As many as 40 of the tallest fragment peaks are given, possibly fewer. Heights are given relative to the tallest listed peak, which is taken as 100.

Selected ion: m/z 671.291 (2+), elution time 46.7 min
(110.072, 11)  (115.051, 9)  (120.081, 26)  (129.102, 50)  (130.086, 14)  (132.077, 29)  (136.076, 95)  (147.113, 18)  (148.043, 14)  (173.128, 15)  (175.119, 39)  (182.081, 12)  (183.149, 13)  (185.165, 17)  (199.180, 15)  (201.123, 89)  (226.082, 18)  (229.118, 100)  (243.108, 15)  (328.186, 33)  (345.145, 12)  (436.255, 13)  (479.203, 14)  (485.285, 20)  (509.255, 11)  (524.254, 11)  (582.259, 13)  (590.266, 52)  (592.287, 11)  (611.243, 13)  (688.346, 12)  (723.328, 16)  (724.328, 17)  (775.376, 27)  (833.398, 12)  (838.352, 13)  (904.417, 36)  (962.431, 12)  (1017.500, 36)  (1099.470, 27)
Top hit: NQGGFDMIC[Carbamidomethyl]SGR
ID confidence: near certain
Mods: carbamidomethylation on C9
Monoisotopic mass: 1340.5602 Da
Explained intensity: 18%
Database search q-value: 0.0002
Precursor neutral mass: 1340.567 Da
Fragment annotation: 175.12 y1 | 1099.47 y10 | 120.08 immonium F | 226.08 b2-NH3 | 723.33 y6 | 243.11 b2 | 479.20 y4 | 838.35 y7 | 592.29 y5

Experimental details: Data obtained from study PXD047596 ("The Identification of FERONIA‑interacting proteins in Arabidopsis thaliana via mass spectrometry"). The sample analysed here came from Arabidopsis thaliana. Enzymatic digestion was performed using trypsin. Which instrument and fragmentation? Q Exactive HF-X and HCD.